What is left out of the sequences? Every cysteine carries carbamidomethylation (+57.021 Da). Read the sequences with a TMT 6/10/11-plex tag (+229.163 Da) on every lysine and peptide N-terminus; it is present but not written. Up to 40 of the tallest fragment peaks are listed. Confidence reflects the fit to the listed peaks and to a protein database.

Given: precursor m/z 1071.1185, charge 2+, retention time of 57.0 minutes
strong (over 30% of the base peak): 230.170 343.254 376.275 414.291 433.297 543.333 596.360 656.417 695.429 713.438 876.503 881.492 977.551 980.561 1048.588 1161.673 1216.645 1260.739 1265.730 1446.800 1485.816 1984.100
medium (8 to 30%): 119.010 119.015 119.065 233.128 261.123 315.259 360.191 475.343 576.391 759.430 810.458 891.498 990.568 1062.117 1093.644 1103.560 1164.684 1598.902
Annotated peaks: 230.170 whole tag, 315.259 a1, 343.254 b1, 376.275 y1, 414.291 b2, 433.297 y2, 543.333 b3, 596.360 y3, 656.417 b4, 695.429 y4, 713.438 b5, 810.458 y5, 876.503 b6, 881.492 y6, 977.551 b7, 980.561 y7, 1048.588 b8, 1062.117 precursor-H2O²⁺, 1093.644 y8, 1161.673 b9, 1164.684 y9, 1260.739 b10, 1265.730 y10, 1446.800 b12, 1485.816 y12, 1598.902 y13
Sequence: LAELGYTALVADVYGK
Confidence in the match: 99%
Other candidates: n/a
Elemental formula: C94[13C]8H163N19[15N]2O28 | Calculated mass: 2140.2186 Da | Bonds covered: 15 of 15 | Observed mass: 2140.222 Da | Order taken from the database: none

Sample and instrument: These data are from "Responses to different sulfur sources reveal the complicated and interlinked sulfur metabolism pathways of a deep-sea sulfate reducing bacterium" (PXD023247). Sampled organism(s): Oceanidesulfovibrio marinus. Sample details: run type: fraction series; strain: CS1; material: cells. The protease here was trypsin. Fragmentation: HCD; instrument: Q Exactive Plus.